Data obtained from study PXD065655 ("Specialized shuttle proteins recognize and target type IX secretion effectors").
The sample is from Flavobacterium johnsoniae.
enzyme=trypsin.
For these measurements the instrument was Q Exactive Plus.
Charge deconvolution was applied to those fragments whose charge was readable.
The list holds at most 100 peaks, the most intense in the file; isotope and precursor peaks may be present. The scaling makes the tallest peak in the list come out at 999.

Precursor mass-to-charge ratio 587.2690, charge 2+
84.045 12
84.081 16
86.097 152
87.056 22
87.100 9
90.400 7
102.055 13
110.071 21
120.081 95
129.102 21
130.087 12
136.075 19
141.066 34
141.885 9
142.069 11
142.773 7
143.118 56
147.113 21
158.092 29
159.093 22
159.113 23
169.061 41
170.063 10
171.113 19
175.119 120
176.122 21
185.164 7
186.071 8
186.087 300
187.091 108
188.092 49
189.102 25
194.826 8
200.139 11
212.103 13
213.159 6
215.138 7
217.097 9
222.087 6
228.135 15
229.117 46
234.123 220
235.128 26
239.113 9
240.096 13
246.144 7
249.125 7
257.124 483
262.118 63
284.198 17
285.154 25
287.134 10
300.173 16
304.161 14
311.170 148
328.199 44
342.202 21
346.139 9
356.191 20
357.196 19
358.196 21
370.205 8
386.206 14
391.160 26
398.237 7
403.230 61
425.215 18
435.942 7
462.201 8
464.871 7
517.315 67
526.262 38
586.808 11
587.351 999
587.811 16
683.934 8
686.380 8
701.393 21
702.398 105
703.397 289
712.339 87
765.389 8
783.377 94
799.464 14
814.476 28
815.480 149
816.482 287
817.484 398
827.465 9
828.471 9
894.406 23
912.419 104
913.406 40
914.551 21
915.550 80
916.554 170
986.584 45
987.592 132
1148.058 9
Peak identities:
- 175.12: y1
- 425.22: y3
- 526.26: y4
- 712.34: y5
- 783.38: y6
- 912.42: y7
- 262.12: b2
- 391.16: b3
- 462.20: b4
- 158.09: y1-NH3
- 894.41: y7-H2O
- 87.06: a1
- 234.12: a2
- 84.05: imm. E-H2O
- 102.06: imm. E
- 120.08: imm. F
- 136.08: imm. Y
- 159.09: imm. W
- 176.12: y1 iso1
- 235.13: a2 iso1
Match: [Carbamidomethyl]-GFEAWTSYR
Chance of being right: 65%
Runners-up: other, probability 35%
Neutral mass: 1172.523 Da